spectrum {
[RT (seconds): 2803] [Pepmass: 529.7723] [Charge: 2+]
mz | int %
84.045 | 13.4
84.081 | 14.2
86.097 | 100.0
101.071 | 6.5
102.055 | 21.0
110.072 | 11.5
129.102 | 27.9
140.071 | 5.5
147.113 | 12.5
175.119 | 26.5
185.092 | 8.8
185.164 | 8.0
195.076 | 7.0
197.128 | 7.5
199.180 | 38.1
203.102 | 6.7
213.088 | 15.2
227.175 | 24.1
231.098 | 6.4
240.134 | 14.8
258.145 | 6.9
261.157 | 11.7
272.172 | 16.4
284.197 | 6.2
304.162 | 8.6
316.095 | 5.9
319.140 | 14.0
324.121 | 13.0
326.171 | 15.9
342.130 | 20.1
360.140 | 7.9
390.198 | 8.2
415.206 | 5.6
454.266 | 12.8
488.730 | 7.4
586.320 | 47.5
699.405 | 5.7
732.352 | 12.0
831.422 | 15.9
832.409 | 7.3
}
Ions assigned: y2 261.157 | y3 390.198 | y5 586.320 | y6 699.405 | b2 231.098 | b3 360.140 | b2-H2O 213.088 | b3-H2O 342.130 | a1 102.055 | a2 203.102 | int(PV) 197.128 | int(EK-H2O) 240.134 | int(EK) 258.145 | int(PVE) 326.171 | int(PVEK) 454.266 | imm E-H2O 84.045 | imm K-NH3 84.081 | imm L/I 86.097
Sequence: ETELPVEKN [99%]
Modified residues: none | Chemical formula: C45H75N11O18 | Monoisotopic mass: 1057.5292 Da | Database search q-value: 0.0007 | Neutral mass: 1057.530 Da | Specificity: one end was not made by the enzyme | Residues the ladder does not order: E1-T2, P5-V6, K8-N9

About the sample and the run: Taxon: Arabidopsis thaliana. The sample: material: seedlings; time: 8 days growth, 6 h biotin labelling; medium: liquid medium; extract: streptavidin-purified biotinylated proteins, on-bead trypsin digest. The digesting enzyme was trypsin. Instrument: Q Exactive Plus.